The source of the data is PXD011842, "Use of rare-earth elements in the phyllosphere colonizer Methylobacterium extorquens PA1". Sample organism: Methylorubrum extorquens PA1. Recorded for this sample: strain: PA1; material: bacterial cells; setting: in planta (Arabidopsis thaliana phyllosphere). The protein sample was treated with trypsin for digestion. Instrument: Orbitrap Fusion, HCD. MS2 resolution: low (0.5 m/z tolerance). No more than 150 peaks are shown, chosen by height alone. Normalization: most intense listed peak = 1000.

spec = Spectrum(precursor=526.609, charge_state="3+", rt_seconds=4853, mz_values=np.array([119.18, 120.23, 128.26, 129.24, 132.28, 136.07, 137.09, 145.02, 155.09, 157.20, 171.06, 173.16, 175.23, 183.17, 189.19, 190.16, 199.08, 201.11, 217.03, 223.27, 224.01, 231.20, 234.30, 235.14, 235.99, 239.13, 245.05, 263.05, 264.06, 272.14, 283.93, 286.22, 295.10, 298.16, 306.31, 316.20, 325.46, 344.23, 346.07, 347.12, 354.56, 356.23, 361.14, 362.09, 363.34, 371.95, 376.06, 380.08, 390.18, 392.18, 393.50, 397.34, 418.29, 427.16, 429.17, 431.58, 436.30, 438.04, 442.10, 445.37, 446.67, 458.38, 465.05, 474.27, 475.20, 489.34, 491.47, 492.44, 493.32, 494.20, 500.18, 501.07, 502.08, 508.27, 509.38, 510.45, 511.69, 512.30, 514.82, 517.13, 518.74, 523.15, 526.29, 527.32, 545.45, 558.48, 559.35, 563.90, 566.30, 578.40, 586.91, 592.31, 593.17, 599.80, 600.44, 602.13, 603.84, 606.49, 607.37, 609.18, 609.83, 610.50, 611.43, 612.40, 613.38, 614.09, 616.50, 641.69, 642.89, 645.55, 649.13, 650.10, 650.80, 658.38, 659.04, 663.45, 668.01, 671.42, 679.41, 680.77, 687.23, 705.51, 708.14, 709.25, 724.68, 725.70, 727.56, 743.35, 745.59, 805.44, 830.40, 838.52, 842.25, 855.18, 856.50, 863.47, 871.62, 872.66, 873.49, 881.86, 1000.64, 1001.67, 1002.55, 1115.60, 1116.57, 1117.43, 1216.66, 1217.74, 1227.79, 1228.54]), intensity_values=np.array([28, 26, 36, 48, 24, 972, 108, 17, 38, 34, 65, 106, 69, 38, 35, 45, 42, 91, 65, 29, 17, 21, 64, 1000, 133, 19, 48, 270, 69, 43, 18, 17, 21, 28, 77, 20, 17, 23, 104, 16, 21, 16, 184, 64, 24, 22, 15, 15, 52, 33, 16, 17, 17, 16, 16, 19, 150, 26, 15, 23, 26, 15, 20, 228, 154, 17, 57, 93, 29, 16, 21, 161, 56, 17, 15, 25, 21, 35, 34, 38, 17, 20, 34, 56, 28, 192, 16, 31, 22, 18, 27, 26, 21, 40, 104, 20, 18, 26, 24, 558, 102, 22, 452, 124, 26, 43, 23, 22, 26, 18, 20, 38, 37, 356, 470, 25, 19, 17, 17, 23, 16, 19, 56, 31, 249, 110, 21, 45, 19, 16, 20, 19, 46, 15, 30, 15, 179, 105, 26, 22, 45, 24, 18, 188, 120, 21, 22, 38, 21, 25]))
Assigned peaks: 136.07 [imm(Y)], 175.23 [y1], 235.14 [a2], 263.05 [b2], 361.14 [y2], 436.30 [y6(2+)], 474.27 [y3], 501.07 [y7(2+)], 558.48 [y8(2+)], 609.18 [y9(2+) or b10(2+)], 611.43 [y4], 612.40 [y4 M+1], 658.38 [y10(2+)], 724.68 [y5], 725.70 [y5 M+1], 871.62 [y6], 872.66 [y6 M+1], 1000.64 [y7], 1001.67 [y7 M+1], 1115.60 [y8], 1116.57 [y8 M+1], 1216.66 [y9], 1217.74 [b10]
Top hit: YVVTDEFLHIWR
Conf.: 0.99
Other possibilities: nothing close
Modified residues: none | Elemental formula: C76H108N18O19 | Theoretical neutral mass: 1576.8038 Da | Protein: Alkanesulfonate monooxygenase (ssuD, B7KX11) | Protein positions: 135-146 | Taxon: Methylorubrum extorquens | Measured neutral mass: 1576.805 Da